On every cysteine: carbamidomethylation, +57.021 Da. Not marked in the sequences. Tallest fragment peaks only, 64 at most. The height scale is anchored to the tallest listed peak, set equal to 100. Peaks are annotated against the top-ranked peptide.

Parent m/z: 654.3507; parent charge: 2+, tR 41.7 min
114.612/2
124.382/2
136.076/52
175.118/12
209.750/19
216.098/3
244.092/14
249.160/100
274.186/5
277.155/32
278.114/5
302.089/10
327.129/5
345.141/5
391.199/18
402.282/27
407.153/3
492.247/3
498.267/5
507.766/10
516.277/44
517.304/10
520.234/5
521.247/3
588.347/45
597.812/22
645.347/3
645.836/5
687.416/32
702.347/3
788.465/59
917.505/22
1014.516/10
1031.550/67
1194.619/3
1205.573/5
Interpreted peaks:
- Imm-Y, 136.076
- y1, 175.118
- internal NE-CO, 216.098
- internal NE, 244.092
- a2, 249.160
- y2, 274.186
- b2, 277.155
- internal YN, 278.114
- internal NET-H2O, 327.129
- internal NET, 345.141
- b3, 391.199
- y3, 402.282
- a4, 492.247
- y9-NH3 2+, 507.766
- y9 2+, 516.277
- y4, 517.304
- b4, 520.234
- y5, 588.347
- y10 2+, 597.812
- parent-H2O 2+, 645.347
- parent-NH3 2+, 645.836
- y6, 687.416
- b6-H2O, 702.347
- y7, 788.465
- y8, 917.505
- y9-NH3, 1014.516
- y9, 1031.550
- y10, 1194.619
First choice: LYNETVADKVR
Confidence: 99%
PTMs: none | Molecular formula: C57H94N16O19 | Precursor mass error: -1.0 ppm | Cleavages seen: 10 of 10 | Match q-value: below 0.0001 | Species: Liquorilactobacillus hordei | Neutral mass: 1306.687 Da | Order taken from the database: none

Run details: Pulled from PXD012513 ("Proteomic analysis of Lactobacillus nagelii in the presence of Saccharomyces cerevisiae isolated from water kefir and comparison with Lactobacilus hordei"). Recorded for this sample: organism: Liquorilactobacillus hordei; strain: TMW 1.1822; material: whole culture cells; treatment: none (single culture); time: 10 hour; medium: water kefir medium. Protein digestion was performed with trypsin. Which instrument and fragmentation? Q Exactive HF and HCD.